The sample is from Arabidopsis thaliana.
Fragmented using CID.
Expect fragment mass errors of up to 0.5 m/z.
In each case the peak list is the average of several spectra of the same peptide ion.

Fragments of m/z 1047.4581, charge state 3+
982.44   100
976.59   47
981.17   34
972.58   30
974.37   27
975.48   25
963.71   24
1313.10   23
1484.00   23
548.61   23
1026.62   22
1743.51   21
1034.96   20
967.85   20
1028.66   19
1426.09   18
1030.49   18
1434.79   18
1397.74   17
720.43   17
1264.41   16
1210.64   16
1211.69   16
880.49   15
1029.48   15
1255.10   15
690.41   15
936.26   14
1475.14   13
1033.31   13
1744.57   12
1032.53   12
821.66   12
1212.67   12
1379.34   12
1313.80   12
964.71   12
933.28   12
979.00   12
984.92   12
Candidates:
1. [Dimethyl]-VVTSTPPGLSETS[Phospho]ISDS[Phospho]DDENTGDFLIR [doubtful, 10%]
2. [Dimethyl]-VVTSTPPGLSETSIS[Phospho]DS[Phospho]DDENTGDFLIR [doubtful, 5%]
3. [Dimethyl]-VVTSTPPGLSET[Phospho]SISDS[Phospho]DDENTGDFLIR [doubtful, 5%]
4. [Dimethyl]-VVTSTPPGLS[Phospho]ETSISDS[Phospho]DDENTGDFLIR [doubtful, 5%]
Peak identities for the first candidate:
ion	m/z
y4	548.61
y6	720.43
y7	821.66
y16++	972.58
y23++	1313.10
b10	967.85
b18++	981.17
b27++	1484.00
y16-H2O++	963.71
b14-H3PO4++	690.41
b27-H3PO4++	1434.79
y23-H3PO4++ or y22++	1264.41